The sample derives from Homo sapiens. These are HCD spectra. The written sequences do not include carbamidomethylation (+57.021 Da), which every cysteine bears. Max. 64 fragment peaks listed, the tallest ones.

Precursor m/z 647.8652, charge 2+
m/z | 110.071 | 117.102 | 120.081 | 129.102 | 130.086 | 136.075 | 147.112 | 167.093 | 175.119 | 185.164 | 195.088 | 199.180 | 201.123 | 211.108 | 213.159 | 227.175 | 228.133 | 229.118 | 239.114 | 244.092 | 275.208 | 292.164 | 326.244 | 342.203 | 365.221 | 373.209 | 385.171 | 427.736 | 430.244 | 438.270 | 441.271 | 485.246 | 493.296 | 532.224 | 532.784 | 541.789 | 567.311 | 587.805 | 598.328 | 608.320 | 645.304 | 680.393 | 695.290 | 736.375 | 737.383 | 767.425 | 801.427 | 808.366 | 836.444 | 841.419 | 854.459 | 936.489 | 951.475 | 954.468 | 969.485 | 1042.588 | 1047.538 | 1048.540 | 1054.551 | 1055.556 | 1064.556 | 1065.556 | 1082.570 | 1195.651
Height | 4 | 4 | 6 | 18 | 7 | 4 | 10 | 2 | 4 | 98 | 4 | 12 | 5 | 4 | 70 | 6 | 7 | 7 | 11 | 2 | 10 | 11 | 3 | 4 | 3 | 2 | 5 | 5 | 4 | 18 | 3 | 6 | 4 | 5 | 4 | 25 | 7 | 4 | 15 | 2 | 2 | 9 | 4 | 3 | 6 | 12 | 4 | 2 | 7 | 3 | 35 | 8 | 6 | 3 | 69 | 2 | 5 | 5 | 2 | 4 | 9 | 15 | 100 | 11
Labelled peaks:
- y1, 147.112
- y2, 275.208
- y3, 438.270
- y4, 567.311
- y5, 680.393
- y6, 767.425
- y7, 854.459
- y7^2+, 427.736
- y8, 969.485
- y8^2+, 485.246
- y9, 1082.570
- y9^2+, 541.789
- y10, 1195.651
- y10^2+, 598.328
- b2, 213.159
- b3, 326.244
- b4, 441.271
- y1-H2O, 129.102
- y1-NH3, 130.086
- y7-H2O, 836.444
- y8-H2O, 951.475
- y9-H2O, 1064.556
- y9-H2O^2+, 532.784
- a2, 185.164
- int. LL-CO, 199.180
- int. SL, 201.123
- int. LL, 227.175
- int. LD, 229.118
- int. YK, 292.164
- int. LLD, 342.203
- immonium Y, 136.075
Candidate peptides: {"VLLDSSLEYKK": "high, 99%"}
Formula: C59H99N13O19
Theoretical neutral mass: 1293.7180 Da
Precursor error: -1.7 ppm
Intensity explained: 81%
Backbone bonds with an ion: 10 of 10
Protein: T-complex protein 1 subunit gamma (CCT3, P49368)
Organism: Homo sapiens
Neutral mass: 1293.716 Da
Residues whose order the peaks leave open: none